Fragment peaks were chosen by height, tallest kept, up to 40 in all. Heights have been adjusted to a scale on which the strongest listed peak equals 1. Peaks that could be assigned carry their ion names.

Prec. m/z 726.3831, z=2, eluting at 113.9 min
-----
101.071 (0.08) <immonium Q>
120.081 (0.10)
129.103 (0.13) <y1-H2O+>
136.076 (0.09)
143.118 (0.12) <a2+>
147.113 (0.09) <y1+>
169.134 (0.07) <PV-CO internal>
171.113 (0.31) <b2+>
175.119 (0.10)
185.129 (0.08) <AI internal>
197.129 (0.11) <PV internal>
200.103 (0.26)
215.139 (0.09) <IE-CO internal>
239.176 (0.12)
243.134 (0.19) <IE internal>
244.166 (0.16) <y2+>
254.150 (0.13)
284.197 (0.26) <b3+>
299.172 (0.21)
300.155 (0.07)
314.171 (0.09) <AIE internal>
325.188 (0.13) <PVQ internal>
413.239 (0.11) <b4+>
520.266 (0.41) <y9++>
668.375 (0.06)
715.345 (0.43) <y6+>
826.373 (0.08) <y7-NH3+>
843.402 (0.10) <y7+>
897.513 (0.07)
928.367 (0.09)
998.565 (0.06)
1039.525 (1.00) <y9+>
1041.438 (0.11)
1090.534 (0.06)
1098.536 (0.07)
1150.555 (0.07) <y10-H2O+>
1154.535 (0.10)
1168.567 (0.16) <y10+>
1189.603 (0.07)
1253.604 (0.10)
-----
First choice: VAIEPVQPQDMPK
Match confidence: 0.99
Chemical formula: C64H106N16O20S | Theoretical neutral mass: 1450.7490 Da | Measured neutral mass: 1450.752 Da
Probably mixed in: AQVIIM[Oxidation]QSYC[Nethylmaleimide]R (2+, m/z 726.85): 175.119 y1+; 200.103 b2+; 299.172 b3+; 928.367 y6+; 1154.535 y8+; 1253.604 y9+

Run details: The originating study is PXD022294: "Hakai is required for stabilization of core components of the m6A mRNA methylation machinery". Sample origin: Drosophila melanogaster. Conditions of this sample: strain: S2R+; material: cells; genotype: control knockdown (lacZ dsRNA). Cleavage enzyme: trypsin. Spectra were acquired by HCD fragmentation; the instrument was Q Exactive Plus.